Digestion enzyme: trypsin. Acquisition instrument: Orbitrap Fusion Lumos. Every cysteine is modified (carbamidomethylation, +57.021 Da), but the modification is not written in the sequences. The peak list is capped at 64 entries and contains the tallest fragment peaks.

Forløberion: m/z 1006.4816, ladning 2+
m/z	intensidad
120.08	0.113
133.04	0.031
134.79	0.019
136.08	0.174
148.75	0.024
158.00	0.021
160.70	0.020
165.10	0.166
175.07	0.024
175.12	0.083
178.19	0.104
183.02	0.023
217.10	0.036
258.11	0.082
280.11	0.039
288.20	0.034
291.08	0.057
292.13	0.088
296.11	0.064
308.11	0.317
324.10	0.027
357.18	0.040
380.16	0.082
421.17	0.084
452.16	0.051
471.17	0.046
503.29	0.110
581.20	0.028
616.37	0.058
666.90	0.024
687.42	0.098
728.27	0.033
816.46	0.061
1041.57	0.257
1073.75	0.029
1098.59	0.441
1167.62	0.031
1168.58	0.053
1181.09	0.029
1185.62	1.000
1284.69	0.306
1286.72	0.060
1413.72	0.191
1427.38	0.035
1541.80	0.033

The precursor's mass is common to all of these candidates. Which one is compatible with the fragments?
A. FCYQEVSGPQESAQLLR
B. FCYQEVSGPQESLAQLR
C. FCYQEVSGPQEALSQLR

C, namely FCYQEVSGPQEALSQLR.

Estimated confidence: almost certain
Fragment assignments: [(120.08, "immonium F"), (133.04, "immonium C(cam)"), (136.08, "immonium Y"), (175.12, "y1"), (258.11, "QE internal"), (280.11, "a2"), (288.20, "y2"), (292.13, "YQ internal"), (296.11, "CY-CO internal"), (308.11, "b2"), (324.10, "CY internal"), (357.18, "QEV internal"), (421.17, "YQE internal"), (452.16, "CYQ internal"), (471.17, "b3"), (503.29, "y4"), (581.20, "CYQE internal"), (616.37, "y5"), (687.42, "y6"), (728.27, "b5"), (816.46, "y7"), (1041.57, "y9"), (1098.59, "y10"), (1167.62, "y11-H2O"), (1168.58, "y11-NH3"), (1185.62, "y11"), (1284.69, "y12"), (1413.72, "y13"), (1541.80, "y14")]